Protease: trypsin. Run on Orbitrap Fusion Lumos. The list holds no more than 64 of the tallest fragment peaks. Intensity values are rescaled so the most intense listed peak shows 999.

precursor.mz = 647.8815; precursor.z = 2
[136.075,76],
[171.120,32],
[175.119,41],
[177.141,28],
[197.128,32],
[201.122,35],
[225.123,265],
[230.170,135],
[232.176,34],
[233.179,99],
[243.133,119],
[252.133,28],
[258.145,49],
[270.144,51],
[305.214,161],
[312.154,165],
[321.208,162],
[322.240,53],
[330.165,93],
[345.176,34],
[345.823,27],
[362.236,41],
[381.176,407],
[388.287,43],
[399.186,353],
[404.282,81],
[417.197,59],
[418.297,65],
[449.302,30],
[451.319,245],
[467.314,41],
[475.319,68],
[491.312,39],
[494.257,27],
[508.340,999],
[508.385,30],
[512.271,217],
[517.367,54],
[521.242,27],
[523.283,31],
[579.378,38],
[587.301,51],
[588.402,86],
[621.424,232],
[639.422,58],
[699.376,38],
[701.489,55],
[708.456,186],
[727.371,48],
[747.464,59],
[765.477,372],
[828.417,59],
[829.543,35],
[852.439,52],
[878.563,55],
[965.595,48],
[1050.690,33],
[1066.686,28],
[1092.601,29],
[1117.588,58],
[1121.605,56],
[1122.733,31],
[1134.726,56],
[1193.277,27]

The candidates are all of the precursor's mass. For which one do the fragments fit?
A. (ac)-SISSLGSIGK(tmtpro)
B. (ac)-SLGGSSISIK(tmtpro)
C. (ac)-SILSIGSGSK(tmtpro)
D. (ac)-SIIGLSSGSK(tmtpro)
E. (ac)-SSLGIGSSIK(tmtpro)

(ac)-SISSLGSIGK(tmtpro), listed as A. The b and y ions that match come to 11 for A, 2 for B, 2 for C, 2 for D and 3 for E.

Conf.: very strong
Matched peaks:
* 201.122 = int(IS)
* 225.123 = b2-H2O
* 243.133 = b2
* 258.145 = int(SLG)
* 305.214 = tag ion
* 312.154 = b3-H2O
* 330.165 = b3
* 345.176 = int(SSLG)
* 399.186 = b4-H2O
* 417.197 = b4
* 451.319 = y1
* 491.312 = y2-NH3
* 508.340 = y2
* 512.271 = b5-H2O
* 587.301 = b6
* 621.424 = y3
* 708.456 = y4
* 747.464 = y5-H2O
* 765.477 = y5
* 878.563 = y6
* 965.595 = y7